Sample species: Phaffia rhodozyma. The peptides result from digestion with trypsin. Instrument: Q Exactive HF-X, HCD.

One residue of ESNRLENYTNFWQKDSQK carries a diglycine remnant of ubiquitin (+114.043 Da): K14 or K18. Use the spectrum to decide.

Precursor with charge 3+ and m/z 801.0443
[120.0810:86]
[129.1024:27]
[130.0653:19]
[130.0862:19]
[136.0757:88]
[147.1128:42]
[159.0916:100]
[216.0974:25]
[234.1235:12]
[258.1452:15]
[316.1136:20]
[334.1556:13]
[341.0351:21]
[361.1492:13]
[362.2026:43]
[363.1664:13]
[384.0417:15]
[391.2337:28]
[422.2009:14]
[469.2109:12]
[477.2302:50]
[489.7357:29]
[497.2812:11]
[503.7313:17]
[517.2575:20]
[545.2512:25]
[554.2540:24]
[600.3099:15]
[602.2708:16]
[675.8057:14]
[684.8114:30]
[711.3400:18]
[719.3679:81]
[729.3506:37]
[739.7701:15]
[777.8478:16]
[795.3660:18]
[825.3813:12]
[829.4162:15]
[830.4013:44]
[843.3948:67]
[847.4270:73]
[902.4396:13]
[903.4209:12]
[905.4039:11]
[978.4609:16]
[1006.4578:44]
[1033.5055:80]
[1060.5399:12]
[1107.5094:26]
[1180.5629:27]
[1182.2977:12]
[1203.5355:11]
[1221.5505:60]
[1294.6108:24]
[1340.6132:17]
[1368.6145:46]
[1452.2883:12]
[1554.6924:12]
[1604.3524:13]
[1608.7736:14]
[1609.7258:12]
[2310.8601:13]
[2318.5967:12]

Site = K14; peptide = ESNRLENYTNFWQK(gg)DSQK. Checked against y_1 at 147.1128, y_3 at 362.2026 and y_4 at 477.2302: K14 fits, no fit for K18.

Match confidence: 0.99
What each peak is: 120.0810 [F immonium] | 129.1024 [y_1-18] | 130.0862 [y_1-17] | 136.0757 [Y immonium] | 147.1128 [y_1] | 159.0916 [W immonium] | 216.0974 [int TN] | 258.1452 [y_2-17] | 334.1556 [int FW] | 362.2026 [y_3] | 363.1664 [int TNF] | 422.2009 [b_7^2] | 469.2109 [b_4-18] | 477.2302 [y_4] | 503.7313 [b_8^2] | 517.2575 [y_7^2] | 545.2512 [b_9-18^2] | 554.2540 [b_9^2] | 600.3099 [b_5] | 602.2708 [b_10-18^2] | 675.8057 [b_11-18^2] | 684.8114 [b_11^2] | 711.3400 [b_6-18] | 719.3679 [y_5] | 729.3506 [b_6] | 777.8478 [b_12^2] | 795.3660 [precursor-17^3] | 825.3813 [b_7-18] | 829.4162 [y_6-18] | 830.4013 [y_6-17] | 843.3948 [b_7] | 847.4270 [y_6] | 978.4609 [a_8] | 1006.4578 [b_8] | 1033.5055 [y_7] | 1107.5094 [b_9] | 1180.5629 [y_8] | 1203.5355 [b_10-18] | 1221.5505 [b_10] | 1294.6108 [y_9] | 1340.6132 [a_11] | 1368.6145 [b_11] | 1554.6924 [b_12]